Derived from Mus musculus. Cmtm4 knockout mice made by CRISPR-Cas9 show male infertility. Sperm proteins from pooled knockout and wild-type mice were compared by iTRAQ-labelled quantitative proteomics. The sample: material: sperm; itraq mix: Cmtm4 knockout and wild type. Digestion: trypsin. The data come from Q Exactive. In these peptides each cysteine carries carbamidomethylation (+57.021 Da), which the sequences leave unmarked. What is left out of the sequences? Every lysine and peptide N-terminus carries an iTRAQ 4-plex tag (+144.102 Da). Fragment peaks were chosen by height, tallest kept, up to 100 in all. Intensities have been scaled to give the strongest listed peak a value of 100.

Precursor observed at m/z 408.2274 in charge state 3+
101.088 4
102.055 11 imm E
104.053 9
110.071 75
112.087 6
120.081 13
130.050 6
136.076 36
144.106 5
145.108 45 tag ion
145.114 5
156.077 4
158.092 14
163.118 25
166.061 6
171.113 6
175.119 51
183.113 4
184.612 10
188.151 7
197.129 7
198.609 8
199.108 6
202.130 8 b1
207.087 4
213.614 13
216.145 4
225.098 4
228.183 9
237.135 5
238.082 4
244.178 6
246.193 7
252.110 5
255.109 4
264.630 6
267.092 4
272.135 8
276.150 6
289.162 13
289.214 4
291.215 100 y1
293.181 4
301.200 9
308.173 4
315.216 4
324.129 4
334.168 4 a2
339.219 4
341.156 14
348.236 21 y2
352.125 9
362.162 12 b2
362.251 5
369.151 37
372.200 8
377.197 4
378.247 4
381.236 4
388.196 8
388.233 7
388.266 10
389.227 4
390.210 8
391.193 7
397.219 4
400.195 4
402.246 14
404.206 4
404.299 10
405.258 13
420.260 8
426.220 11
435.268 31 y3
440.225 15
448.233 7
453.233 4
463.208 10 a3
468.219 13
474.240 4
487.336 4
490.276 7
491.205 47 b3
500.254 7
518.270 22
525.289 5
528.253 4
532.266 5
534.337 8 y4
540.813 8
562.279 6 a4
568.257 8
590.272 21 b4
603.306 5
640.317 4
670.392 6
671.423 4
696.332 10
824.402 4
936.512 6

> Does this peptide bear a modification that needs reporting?
No, nothing to report.

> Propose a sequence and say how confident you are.
GCEVVVSGK
Certainty: high, 99%

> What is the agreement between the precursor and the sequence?
Error -2.2 ppm vs. calculated m/z 408.2283.